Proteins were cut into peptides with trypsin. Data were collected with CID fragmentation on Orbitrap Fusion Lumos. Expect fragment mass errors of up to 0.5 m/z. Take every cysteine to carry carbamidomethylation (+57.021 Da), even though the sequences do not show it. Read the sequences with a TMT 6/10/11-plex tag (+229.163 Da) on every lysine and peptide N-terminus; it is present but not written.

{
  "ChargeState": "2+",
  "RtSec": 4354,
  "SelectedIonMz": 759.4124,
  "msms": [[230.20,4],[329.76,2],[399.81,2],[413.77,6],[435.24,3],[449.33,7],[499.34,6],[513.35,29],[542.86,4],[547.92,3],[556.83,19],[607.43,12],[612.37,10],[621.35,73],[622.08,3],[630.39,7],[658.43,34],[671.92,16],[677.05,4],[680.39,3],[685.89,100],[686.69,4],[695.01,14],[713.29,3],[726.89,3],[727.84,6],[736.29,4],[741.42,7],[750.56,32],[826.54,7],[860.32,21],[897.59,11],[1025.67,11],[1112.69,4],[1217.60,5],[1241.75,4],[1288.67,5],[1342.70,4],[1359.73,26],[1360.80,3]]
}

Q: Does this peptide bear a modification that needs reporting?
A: No, nothing to report.

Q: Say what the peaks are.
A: y5 at 621.35, y8 at 860.32, y9 at 1217.60, b2 at 658.43, b4 at 826.54, b5 at 897.59, b5²⁺ at 449.33, b6 at 1025.67, b6²⁺ at 513.35, b7 at 1112.69, b7²⁺ at 556.83, b8 at 1241.75, b9²⁺ at 685.89, b8-H2O²⁺ at 612.37, a2 at 630.39, a9 at 1342.70, precursor-H2O²⁺ at 750.56

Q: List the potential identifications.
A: AKPAAQSEEE (very strong)